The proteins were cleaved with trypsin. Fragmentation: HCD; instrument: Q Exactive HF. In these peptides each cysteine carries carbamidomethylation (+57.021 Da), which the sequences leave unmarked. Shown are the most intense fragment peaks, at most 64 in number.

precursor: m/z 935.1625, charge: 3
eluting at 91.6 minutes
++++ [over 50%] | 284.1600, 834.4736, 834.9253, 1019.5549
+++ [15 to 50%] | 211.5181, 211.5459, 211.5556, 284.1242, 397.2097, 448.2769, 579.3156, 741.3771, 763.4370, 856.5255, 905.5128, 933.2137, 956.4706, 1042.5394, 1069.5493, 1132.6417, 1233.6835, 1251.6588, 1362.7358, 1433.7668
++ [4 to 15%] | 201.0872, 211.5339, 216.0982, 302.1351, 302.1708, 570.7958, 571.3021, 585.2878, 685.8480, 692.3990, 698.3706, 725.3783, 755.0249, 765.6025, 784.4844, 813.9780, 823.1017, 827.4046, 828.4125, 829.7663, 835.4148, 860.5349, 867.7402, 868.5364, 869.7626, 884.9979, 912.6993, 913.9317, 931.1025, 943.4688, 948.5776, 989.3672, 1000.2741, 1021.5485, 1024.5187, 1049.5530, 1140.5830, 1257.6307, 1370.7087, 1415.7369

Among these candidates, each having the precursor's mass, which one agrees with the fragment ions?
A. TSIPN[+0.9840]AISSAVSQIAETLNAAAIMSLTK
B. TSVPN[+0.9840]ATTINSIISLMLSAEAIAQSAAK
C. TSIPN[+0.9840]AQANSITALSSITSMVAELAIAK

Choice A, TSIPN[+0.9840]AISSAVSQIAETLNAAAIMSLTK. Matches among the b and y ions: 19 for A, 0 for B and 3 for C.

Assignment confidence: 0.95
Assigned peaks: {"y4": 448.2769, "y5": 579.3156, "y6": 692.3990, "y7": 763.4370, "y8": 834.4736, "y9": 905.5128, "y10": 1019.5549, "y11": 1132.6417, "y12": 1233.6835, "y13": 1362.7358, "y14": 1433.7668, "y25++": 1251.6588, "b3": 302.1708, "b6": 585.2878, "b7": 698.3706, "b10": 943.4688, "b11": 1042.5394, "b13": 1257.6307, "b14": 1370.7087, "b3-H2O": 284.1600, "int. AE": 201.0872, "int. SQ": 216.0982, "int. PN[+0.9840]A": 284.1242, "int. AET": 302.1351, "int. IPN[+0.9840]A": 397.2097}